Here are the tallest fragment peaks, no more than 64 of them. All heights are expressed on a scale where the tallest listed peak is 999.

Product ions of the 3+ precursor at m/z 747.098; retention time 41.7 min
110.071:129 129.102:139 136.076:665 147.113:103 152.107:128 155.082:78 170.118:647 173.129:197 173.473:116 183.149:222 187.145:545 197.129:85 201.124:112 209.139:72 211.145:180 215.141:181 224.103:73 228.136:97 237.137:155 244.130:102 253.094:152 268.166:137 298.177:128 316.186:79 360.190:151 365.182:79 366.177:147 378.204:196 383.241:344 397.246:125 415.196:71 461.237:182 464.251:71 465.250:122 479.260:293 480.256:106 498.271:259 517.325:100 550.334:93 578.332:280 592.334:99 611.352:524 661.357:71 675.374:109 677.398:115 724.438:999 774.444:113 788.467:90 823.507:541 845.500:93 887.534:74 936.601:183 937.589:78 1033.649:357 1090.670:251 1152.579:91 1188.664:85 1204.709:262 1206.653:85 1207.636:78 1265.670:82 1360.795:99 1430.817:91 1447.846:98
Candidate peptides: {"LTYK[hydroxyisobutyryl]TVSGVNGPLVILDHVK": "90%"}
PTMs: hydroxyisobutyrylation on K4
Elemental formula: C103H171N25O30
Theoretical neutral mass: 2238.2624 Da
Explained intensity: 76%
Bonds covered: 15 of 19
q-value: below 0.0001
Source protein: V-type proton ATPase subunit B, brain isoform (Atp6v1b2, P62814)
Order not shown by the fragments: L1-T2, T5-V6, G8-V9, H18-V19
Ions assigned:
- 110.071: imm. H
- 129.102: y1-18
- 136.076: imm. Y
- 147.113: y1
- 155.082: GP internal
- 173.129: TV-28 internal
- 183.149: PL-28 internal
- 187.145: a2
- 197.129: b2-18
- 201.124: TV internal
- 209.139: HV-28 internal
- 211.145: PL internal
- 215.141: b2
- 237.137: HV internal
- 244.130: VSG internal
- 253.094: DH internal
- 268.166: GPL internal
- 298.177: K[hydroxyisobutyryl]T-18 internal
- 316.186: K[hydroxyisobutyryl]T internal
- 360.190: b3-18
- 366.177: LDH internal
- 378.204: b3
- 383.241: y3
- 465.250: LDHV internal
- 479.260: ILDH internal
- 480.256: y4-18
- 498.271: y4
- 517.325: y9^2
- 592.334: b4
- 611.352: y5
- 675.374: b5-18
- 724.438: y6
- 774.444: b6-18
- 823.507: y7
- 936.601: y8
- 1033.649: y9
- 1090.670: y10
- 1204.709: y11
- 1206.653: b11
- 1360.795: y13
- 1430.817: y14-17
- 1447.846: y14

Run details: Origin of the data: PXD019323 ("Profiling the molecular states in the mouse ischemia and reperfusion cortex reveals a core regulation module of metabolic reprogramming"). Sample from Mus musculus. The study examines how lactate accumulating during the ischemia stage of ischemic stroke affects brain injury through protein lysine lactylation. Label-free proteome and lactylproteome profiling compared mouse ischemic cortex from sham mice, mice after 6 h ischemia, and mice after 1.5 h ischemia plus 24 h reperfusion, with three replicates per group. Peptides were generated by digestion with trypsin. The measurements used Q Exactive Plus as the mass spectrometer and HCD for fragmentation.